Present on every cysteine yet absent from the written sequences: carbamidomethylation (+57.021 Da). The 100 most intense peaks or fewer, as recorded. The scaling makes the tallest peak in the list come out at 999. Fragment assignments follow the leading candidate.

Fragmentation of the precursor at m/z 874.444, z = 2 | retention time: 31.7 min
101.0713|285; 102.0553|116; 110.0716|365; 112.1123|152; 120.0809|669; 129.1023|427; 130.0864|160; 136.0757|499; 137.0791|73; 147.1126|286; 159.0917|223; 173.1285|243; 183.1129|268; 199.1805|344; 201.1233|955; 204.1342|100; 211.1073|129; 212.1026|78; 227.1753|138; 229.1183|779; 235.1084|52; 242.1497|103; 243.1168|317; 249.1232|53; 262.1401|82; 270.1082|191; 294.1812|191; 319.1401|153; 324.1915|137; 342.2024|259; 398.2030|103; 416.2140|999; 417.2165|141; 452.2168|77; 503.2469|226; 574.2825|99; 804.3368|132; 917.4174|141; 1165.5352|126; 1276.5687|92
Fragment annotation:
imm(Q) 101.0713
a1 102.0553
imm(F) 120.0809
y1-H2O 129.1023
y1-NH3 130.0864
y1 147.1126
int. LL-CO 199.1805
a2 201.1233
b2-H2O 211.1073
int. LL 227.1753
b2 229.1183
int. LQ 242.1497
int. TF 249.1232
y2 262.1401
int. PGD 270.1082
b3-H2O 324.1915
b3 342.2024
y4-H2O 398.2030
y4 416.2140
y4 iso1 417.2165
y5 503.2469
y6 574.2825
y8 804.3368
y9 917.4174
y11 1165.5352
y12-NH3 1276.5687
Hits:
1. EVLLQTFLDDASPGDK (prob. 99%)
Calculated monoisotopic mass: 1746.8676 Da; Bond coverage: 10 of 15; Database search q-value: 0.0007; Source protein: Apolipoprotein B (APOB, A0A3Q2HRX3); Location: 537-552; Measured neutral mass: 1746.873 Da

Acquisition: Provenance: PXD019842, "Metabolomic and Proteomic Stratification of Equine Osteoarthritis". The sample is from Equus caballus. Conditions of this sample: material: synovial fluid; extract: ProteoMiner depleted. Digestion protease: trypsin. The spectra were recorded on Q Exactive.